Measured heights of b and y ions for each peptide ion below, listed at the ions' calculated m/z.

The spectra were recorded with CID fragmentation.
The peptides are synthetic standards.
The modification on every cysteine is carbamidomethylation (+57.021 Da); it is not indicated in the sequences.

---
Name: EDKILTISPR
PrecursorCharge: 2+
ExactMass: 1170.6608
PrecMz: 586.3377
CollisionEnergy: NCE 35
mz_values: [686.420, 573.336, 359.204, 799.504, 464.303, 521.816, 486.256, 472.288, 373.172, 813.472, 599.340, 272.172, 700.388, 900.504, 927.599, 175.119, 1042.625, 997.556, 245.077, 499.282, 300.174]
intensity_values: [999, 537, 424, 402, 350, 281, 259, 208, 113, 93, 83, 75, 51, 31, 20, 18, 9, 6, 5, 2, 1]
annotation: ["y6", "y5", "y3", "y7", "y8++", "y9++", "b4", "y4", "b3", "b7", "b5", "y2", "b6", "b8", "y8", "y1", "y9", "b9", "b2", "b9++", "b5++"]

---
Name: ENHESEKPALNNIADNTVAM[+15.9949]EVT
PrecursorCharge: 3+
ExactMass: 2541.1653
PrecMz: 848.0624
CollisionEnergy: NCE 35
mz_values: [988.969, 682.315, 1024.488, 1098.005, 738.857, 495.212, 1212.061, 939.435, 566.249, 774.376, 726.269, 766.365, 348.177, 831.890, 888.911, 665.317, 1066.472, 1016.996, 1150.047, 995.435, 908.959, 381.152, 880.408, 854.364, 625.294, 597.226, 1249.581, 951.417, 1293.599, 568.273, 510.194, 1407.642, 1081.518, 1135.538, 476.212, 1179.556, 1520.726, 299.117, 1688.816, 1476.708, 244.093]
intensity_values: [999, 998, 563, 431, 328, 243, 159, 146, 139, 136, 130, 124, 116, 92, 89, 83, 75, 44, 35, 34, 34, 31, 28, 27, 22, 21, 21, 21, 18, 16, 15, 13, 12, 12, 11, 7, 7, 6, 6, 3, 3]
annotation: ["b18++", "b12++", "b19++", "b20++", "b13++", "y4", "b22++", "b17++", "y5", "b14++", "b6", "y7", "y3", "b15++", "b16++", "y6", "y10", "y19++", "y21++", "y9", "y17++", "b3", "y8", "b7", "b11++", "b5", "b11", "b8", "y12", "b10++", "b4", "y13", "y20++", "b10", "b8++", "y11", "y14", "b5++", "y16", "b13", "b2"]

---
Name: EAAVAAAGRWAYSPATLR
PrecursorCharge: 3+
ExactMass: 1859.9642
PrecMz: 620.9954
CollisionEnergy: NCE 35
mz_values: [745.897, 710.378, 807.436, 557.341, 674.860, 609.307, 639.341, 644.373, 527.775, 830.950, 652.823, 584.304, 795.431, 492.257, 404.222, 279.174, 322.690, 371.193, 272.124, 878.473, 736.868, 460.288, 442.230, 797.426, 610.830, 399.217, 1054.543, 201.087, 701.349, 641.325, 513.267, 389.251, 843.934, 288.203, 1064.552, 866.468, 983.506, 1217.606, 1304.638, 195.129, 175.119]
intensity_values: [999, 728, 601, 552, 525, 517, 493, 479, 447, 291, 249, 195, 180, 156, 132, 112, 89, 85, 84, 81, 81, 77, 73, 66, 62, 59, 50, 45, 43, 41, 39, 38, 29, 27, 26, 20, 18, 14, 8, 7, 1]
annotation: ["y14++", "y13++", "y7", "y5", "y12++", "b12++", "y11++", "y6", "b11++", "y16++", "b13++", "b7", "y15++", "b10++", "y7++", "y5++", "y6++", "b4", "b3", "y8", "b15++", "y4", "b5", "b9", "y10++", "b9++", "b11", "b2", "b14++", "b8", "b6", "y3", "b17++", "y2", "y9", "y17++", "b10", "b12", "b13", "y3++", "y1"]

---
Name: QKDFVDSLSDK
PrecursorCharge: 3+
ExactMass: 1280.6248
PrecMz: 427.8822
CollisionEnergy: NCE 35
mz_values: [664.315, 349.172, 549.288, 309.666, 410.695, 462.256, 367.179, 332.661, 519.256, 568.267, 275.148, 618.325, 382.195, 467.237, 577.290, 455.729, 147.113, 733.352, 513.243, 175.090, 262.140, 129.084, 260.132, 231.632, 257.161, 763.383, 820.384, 910.452, 131.574, 1025.479, 1020.500]
intensity_values: [999, 647, 517, 411, 381, 300, 236, 215, 136, 134, 121, 105, 74, 74, 62, 57, 56, 49, 34, 28, 26, 23, 21, 19, 17, 16, 15, 4, 3, 2, 1]
annotation: ["y6", "y3", "y5", "b5++", "b7++", "y4", "b6++", "y6++", "b4", "b10++", "y5++", "b5", "y7++", "b8++", "y10++", "y8++", "y1", "b6", "y9++", "y3++", "y2", "b2++", "b4++", "y4++", "b2", "y7", "b7", "y8", "y2++", "y9", "b9"]

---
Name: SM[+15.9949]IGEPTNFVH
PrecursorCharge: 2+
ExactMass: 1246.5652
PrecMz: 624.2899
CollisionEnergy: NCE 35
mz_values: [714.357, 900.421, 534.223, 1013.505, 235.075, 348.159, 1092.503, 516.257, 843.400, 507.256, 405.180, 580.774, 402.214, 617.304, 846.366, 993.435, 357.682, 732.323, 255.145, 309.156, 1160.541, 631.276, 422.203]
intensity_values: [999, 491, 384, 358, 224, 205, 165, 163, 87, 75, 73, 65, 32, 27, 22, 18, 17, 17, 16, 5, 3, 3, 2]
annotation: ["y6", "y8", "b5", "y9", "b2", "b3", "b10", "y4", "y7", "y9++", "b4", "y10++", "y3", "y5", "b8", "b9", "y6++", "b7", "y2", "y5++", "y10", "b6", "y7++"]

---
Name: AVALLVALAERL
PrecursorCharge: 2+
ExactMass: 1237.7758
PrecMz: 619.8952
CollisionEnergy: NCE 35
mz_values: [554.348, 751.508, 822.545, 488.283, 417.246, 638.424, 567.386, 601.367, 951.587, 672.404, 468.318, 771.472, 288.203, 1107.688, 355.234, 884.556, 242.150, 1068.678, 997.640, 584.377, 499.324, 386.240, 442.782]
intensity_values: [999, 133, 88, 82, 75, 57, 48, 45, 44, 43, 38, 31, 25, 22, 12, 11, 6, 5, 2, 1, 1, 1, 1]
annotation: ["b11++", "b8", "b9", "y4", "y3", "b7", "b6", "y5", "b10", "y6", "b5", "y7", "y2", "b11", "b4", "y8", "b3", "y10", "y9", "y11++", "y9++", "y7++", "y8++"]

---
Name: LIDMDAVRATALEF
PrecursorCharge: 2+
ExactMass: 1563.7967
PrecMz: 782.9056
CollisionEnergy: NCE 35
mz_values: [700.366, 1270.682, 1086.561, 1157.598, 635.845, 807.436, 579.303, 758.375, 914.476, 479.250, 985.514, 651.335, 295.129, 408.213, 588.270, 1338.636, 906.504, 1092.568, 977.541, 580.298, 659.307, 726.364, 1399.725, 1223.609, 342.202, 612.308, 543.784, 489.274, 493.260, 227.175, 546.788, 473.243]
intensity_values: [999, 431, 408, 328, 204, 176, 151, 112, 110, 97, 87, 82, 70, 67, 57, 50, 49, 44, 41, 35, 33, 29, 26, 23, 21, 20, 13, 7, 7, 6, 5, 4]
annotation: ["b13++", "b12", "b10", "b11", "b12++", "y7", "b11++", "b7", "b8", "y4", "b9", "y6", "y2", "y3", "b5", "y12", "y8", "y10", "y9", "y5", "b6", "y13++", "b13", "y11", "b3", "y11++", "b10++", "y9++", "b9++", "b2", "y10++", "b4"]

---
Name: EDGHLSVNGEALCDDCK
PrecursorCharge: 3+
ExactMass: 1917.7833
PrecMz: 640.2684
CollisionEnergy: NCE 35
mz_values: [697.228, 555.247, 611.789, 810.312, 881.349, 405.660, 519.728, 537.197, 441.178, 738.342, 1038.449, 691.804, 1109.486, 422.170, 886.846, 591.232, 684.282, 307.143, 534.210, 349.118, 455.207, 552.241, 852.385, 749.317, 806.831, 1010.392, 909.406, 439.157, 1222.570, 1067.413, 740.824, 895.378, 809.353, 245.077, 302.098, 269.102, 320.140]
intensity_values: [999, 582, 570, 490, 471, 341, 297, 270, 169, 156, 156, 135, 122, 119, 110, 110, 104, 98, 97, 84, 59, 57, 50, 46, 42, 40, 37, 37, 35, 35, 22, 15, 15, 11, 6, 5, 3]
annotation: ["y5", "b11++", "b12++", "y6", "y7", "y6++", "b10++", "y4", "y7++", "b7", "b10", "b13++", "b11", "y3", "b16++", "y10++", "y12++", "y2", "y9++", "y5++", "b9++", "b5", "b8", "b14++", "b15++", "y8", "b9", "b4", "b12", "y9", "y13++", "y16++", "y14++", "b2", "b3", "y4++", "b6++"]

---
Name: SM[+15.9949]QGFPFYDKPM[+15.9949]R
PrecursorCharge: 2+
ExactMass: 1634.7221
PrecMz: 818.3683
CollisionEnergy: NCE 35
mz_values: [1069.514, 547.302, 1089.435, 567.223, 419.207, 701.335, 1217.530, 662.329, 1273.603, 420.155, 1216.582, 974.408, 972.461, 608.795, 825.392, 637.305, 535.260, 1401.662, 1461.618, 363.133, 609.268, 774.852, 322.154, 664.276, 1314.582, 235.075, 811.344, 413.200, 657.795]
intensity_values: [999, 373, 220, 160, 132, 106, 90, 88, 79, 59, 57, 47, 35, 31, 30, 30, 28, 24, 22, 21, 19, 17, 8, 7, 6, 6, 5, 3, 2]
annotation: ["y8", "y4", "b9", "b5", "y3", "y11++", "b10", "y5", "y10", "b4", "y9", "b8", "y7", "y9++", "y6", "y10++", "y8++", "y11", "b12", "b3", "b10++", "y12++", "y2", "b6", "b11", "b2", "b7", "y6++", "b11++"]

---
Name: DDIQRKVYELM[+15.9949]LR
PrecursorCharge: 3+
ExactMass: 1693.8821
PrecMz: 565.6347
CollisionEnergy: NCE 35
mz_values: [840.428, 677.365, 428.238, 676.379, 548.323, 756.400, 732.921, 612.350, 509.769, 435.238, 628.305, 420.718, 939.497, 855.468, 534.299, 574.291, 231.061, 704.350, 344.145, 288.203, 630.833, 470.252, 378.704, 175.119, 760.893, 790.435, 472.204, 274.665, 314.656, 1018.532, 339.186, 1147.574, 1067.592, 1260.658, 218.123, 1223.693]
intensity_values: [999, 721, 691, 650, 540, 393, 340, 195, 168, 164, 136, 123, 119, 97, 86, 78, 75, 66, 63, 60, 55, 52, 43, 33, 32, 31, 20, 19, 12, 9, 8, 8, 7, 3, 2, 1]
annotation: ["y6", "y5", "b7++", "y10++", "y4", "b6", "y11++", "y9++", "b8++", "y3", "b5", "y6++", "y7", "b7", "y8++", "b9++", "b2", "b11++", "b3", "y2", "b10++", "y7++", "b6++", "y1", "b12++", "y12++", "b4", "y4++", "b5++", "b8", "y5++", "b9", "y8", "b10", "y3++", "y9"]

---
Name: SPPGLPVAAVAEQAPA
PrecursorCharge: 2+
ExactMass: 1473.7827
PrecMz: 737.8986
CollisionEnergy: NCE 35
mz_values: [452.250, 648.372, 719.409, 685.352, 339.166, 586.283, 549.303, 960.551, 889.514, 515.246, 258.145, 756.389, 926.494, 790.446, 1288.690, 282.145, 1089.594, 1023.547, 1217.652, 827.426, 386.203, 1290.705, 1193.652, 1136.631]
intensity_values: [999, 440, 341, 80, 39, 37, 33, 27, 27, 26, 19, 19, 18, 17, 15, 14, 11, 9, 9, 7, 4, 4, 1, 1]
annotation: ["b5", "b7", "b8", "y7", "b4", "y6", "b6", "b11", "b10", "y5", "y3", "y8", "y10", "b9", "b14", "b3", "b12", "y11", "b13", "y9", "y4", "y14", "y13", "y12"]

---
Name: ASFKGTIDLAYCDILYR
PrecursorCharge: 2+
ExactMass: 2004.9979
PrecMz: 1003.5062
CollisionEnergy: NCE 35
mz_values: [1301.620, 1186.593, 1572.773, 1073.508, 820.420, 564.350, 1414.703, 850.937, 839.408, 924.472, 933.504, 592.309, 1515.751, 705.393, 1442.662, 679.377, 1555.746, 451.266, 1167.604, 1327.635, 1831.894, 1668.830, 338.182, 434.240, 664.321, 491.261, 916.450, 707.855, 758.379, 584.306, 651.313, 1700.868, 834.919, 537.258, 467.256, 593.800, 721.835, 1847.936, 1004.541, 1002.471]
intensity_values: [999, 996, 978, 856, 623, 540, 425, 413, 358, 340, 300, 270, 264, 241, 219, 205, 174, 122, 115, 110, 94, 89, 82, 78, 71, 68, 65, 56, 47, 25, 18, 18, 16, 14, 13, 10, 9, 9, 7, 6]
annotation: ["y10", "y9", "y13", "y8", "b8", "y4", "y11", "y14++", "y6", "y15++", "b9", "b6", "y12", "b7", "b13", "y5", "b14", "y3", "b11", "b12", "b16", "b15", "y2", "b4", "b12++", "b5", "b16++", "y11++", "y12++", "b11++", "y10++", "y14", "b15++", "y8++", "b9++", "y9++", "b13++", "y15", "b10", "y7"]

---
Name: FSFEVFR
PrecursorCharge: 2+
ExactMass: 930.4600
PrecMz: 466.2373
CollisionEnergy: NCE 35
mz_values: [697.367, 235.108, 550.298, 349.187, 421.256, 784.399, 322.187, 511.219, 610.287, 175.119, 757.356, 382.176, 392.703, 275.653]
intensity_values: [999, 315, 312, 225, 220, 185, 163, 78, 51, 26, 20, 16, 13, 1]
annotation: ["y5", "b2", "y4", "y5++", "y3", "y6", "y2", "b4", "b5", "y1", "b6", "b3", "y6++", "y4++"]

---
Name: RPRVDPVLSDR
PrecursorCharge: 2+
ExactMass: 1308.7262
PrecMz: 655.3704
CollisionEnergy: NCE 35
mz_values: [624.358, 686.383, 1135.622, 509.331, 568.315, 577.320, 254.161, 589.330, 721.410, 1153.632, 410.262, 490.262, 1020.595, 1056.580, 900.479, 801.410, 820.479, 290.146, 377.178, 933.563, 401.209, 467.285, 295.169, 361.209]
intensity_values: [999, 859, 628, 196, 139, 120, 50, 46, 36, 33, 29, 24, 22, 19, 19, 19, 14, 12, 11, 11, 11, 10, 4, 4]
annotation: ["b5", "y6", "b10", "b4", "b10++", "y10++", "b2", "y5", "b6", "y10", "b3", "y4", "b9", "y9", "y8", "y7", "b7", "y2", "y3", "b8", "y7++", "b8++", "y5++", "b6++"]